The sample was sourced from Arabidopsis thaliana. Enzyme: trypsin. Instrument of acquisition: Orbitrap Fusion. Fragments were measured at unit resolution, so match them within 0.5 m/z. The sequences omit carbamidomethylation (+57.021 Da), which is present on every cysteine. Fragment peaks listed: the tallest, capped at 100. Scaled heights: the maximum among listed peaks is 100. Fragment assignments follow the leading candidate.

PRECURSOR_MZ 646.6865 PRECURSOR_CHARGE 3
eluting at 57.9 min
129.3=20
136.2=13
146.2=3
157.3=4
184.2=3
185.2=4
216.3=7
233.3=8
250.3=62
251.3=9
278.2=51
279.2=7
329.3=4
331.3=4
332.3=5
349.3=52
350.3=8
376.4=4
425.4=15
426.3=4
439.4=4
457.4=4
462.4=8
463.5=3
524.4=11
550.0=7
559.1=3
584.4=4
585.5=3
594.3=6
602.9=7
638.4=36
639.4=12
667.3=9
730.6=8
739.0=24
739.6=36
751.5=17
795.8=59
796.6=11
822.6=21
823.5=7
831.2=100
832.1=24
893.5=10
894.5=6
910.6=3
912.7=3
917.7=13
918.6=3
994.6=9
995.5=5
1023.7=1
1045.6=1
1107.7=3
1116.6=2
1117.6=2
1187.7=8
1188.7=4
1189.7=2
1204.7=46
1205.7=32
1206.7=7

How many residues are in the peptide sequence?
18 residues.

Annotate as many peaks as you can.
425.4 y3; 524.4 y4; 638.4 y5; 751.5 y6; 376.4 y6^2; 822.6 y7; 893.5 y8; 994.6 y9; 1107.7 y10; 1204.7 y11; 602.9 y11^2; 667.3 y12^2; 739.0 y14^2; 795.8 y15^2; 831.2 y16^2; 912.7 y17^2; 278.2 b2; 349.3 b3; 462.4 b4; 1045.6 b10; 1116.6 b11; 559.1 b11^2; 1187.7 b12; 331.3 b3-18; 550.0 b11-18^2; 250.3 a2; 136.2 immonium Y; 350.3 b3 iso1; 426.3 y3 iso1; 463.5 b4 iso1; 639.4 y5 iso1; 823.5 y7 iso1; 894.5 y8 iso1; 995.5 y9 iso1; 1117.6 b11 iso1; 1188.7 b12 iso1; 1205.7 y11 iso1

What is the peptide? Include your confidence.
NYAIGSKPLTAALNVYSR
Assignment confidence: 99%

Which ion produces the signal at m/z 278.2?
The signal at m/z 278.2 is annotated b2: the first 2 residues (NY), charge 1+.

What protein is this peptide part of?
Beta-glucosidase 23 (BGLU23, Q9SR37), residues 379 to 396; number of other genes with the same peptide: 2.

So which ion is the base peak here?
The signal at m/z 831.2 corresponds to y16^2, namely the last 16 residues (AIGSKPLTAALNVYSR), charge 2+.

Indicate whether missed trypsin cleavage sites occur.
No site was missed.